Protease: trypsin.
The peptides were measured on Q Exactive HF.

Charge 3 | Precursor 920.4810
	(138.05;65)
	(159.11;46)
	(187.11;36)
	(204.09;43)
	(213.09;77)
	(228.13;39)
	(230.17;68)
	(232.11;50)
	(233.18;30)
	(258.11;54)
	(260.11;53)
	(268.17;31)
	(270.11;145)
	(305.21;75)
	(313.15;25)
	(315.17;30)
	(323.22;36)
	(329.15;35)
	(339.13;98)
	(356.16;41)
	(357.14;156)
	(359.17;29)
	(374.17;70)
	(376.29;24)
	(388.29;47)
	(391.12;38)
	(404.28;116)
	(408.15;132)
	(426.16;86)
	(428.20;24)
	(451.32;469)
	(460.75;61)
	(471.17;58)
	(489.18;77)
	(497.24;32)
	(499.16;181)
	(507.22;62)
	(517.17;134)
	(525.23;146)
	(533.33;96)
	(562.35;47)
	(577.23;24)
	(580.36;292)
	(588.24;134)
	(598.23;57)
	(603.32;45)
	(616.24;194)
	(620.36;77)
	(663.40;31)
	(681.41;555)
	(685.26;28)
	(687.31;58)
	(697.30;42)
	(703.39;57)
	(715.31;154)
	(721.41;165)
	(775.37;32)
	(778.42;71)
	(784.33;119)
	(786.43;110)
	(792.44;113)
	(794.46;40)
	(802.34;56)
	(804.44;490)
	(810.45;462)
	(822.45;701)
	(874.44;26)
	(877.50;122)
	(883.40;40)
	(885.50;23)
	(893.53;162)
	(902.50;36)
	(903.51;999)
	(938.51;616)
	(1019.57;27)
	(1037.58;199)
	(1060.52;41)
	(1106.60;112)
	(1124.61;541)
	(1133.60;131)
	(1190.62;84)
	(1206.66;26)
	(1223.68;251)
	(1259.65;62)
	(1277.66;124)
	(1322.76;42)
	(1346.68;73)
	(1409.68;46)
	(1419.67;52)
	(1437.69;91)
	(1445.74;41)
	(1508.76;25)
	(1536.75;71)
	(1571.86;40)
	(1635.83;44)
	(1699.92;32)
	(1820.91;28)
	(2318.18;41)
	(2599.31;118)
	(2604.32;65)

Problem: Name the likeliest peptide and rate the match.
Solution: [+304.2071]-VESTTVPDGSC[+57.0215]VVSVQETEK[+304.2071]
Match confidence: secure, 99%

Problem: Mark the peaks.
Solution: 451.32: y1 | 580.36: y2 | 681.41: y3 | 810.45: y4 | 938.51: y5 | 1037.58: y6 | 1124.61: y7 | 1223.68: y8 | 1322.76: y9 | 404.28: b1 | 533.33: b2 | 620.36: b3 | 721.41: b4 | 822.45: b5 | 1133.60: b8 | 1190.62: b9 | 1277.66: b10 | 1437.69: b11 | 1536.75: b12 | 1635.83: b13 | 562.35: y2-18 | 663.40: y3-18 | 792.44: y4-18 | 460.75: y5-18^2 | 1019.57: y6-18 | 1106.60: y7-18 | 1206.66: y8-17 | 1820.91: y14-18 | 703.39: b4-18 | 804.44: b5-18 | 903.51: b6-18 | 1259.65: b10-18 | 1419.67: b11-18 | 376.29: a1 | 794.46: a5 | 1409.68: a11 | 1508.76: a12 | 159.11: internal-VS-28 | 187.11: internal-VS | 213.09: internal-PD | 228.13: internal-VQ | 232.11: internal-C[+57.0215]V-28 | 258.11: internal-QE | 260.11: internal-C[+57.0215]V | 270.11: internal-PDG | 315.17: internal-SVQ | 357.14: internal-PDGS | 359.17: internal-C[+57.0215]VV | 517.17: internal-PDGSC[+57.0215] | 616.24: internal-PDGSC[+57.0215]V | 305.21: tag ion

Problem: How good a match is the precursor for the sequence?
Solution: Calculated m/z 920.4803 implies an error of +0.7 ppm.

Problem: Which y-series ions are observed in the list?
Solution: y1, y2, y3, y4, y5, y6, y7, y8 and y9.

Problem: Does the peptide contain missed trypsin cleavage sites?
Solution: No missed cleavages.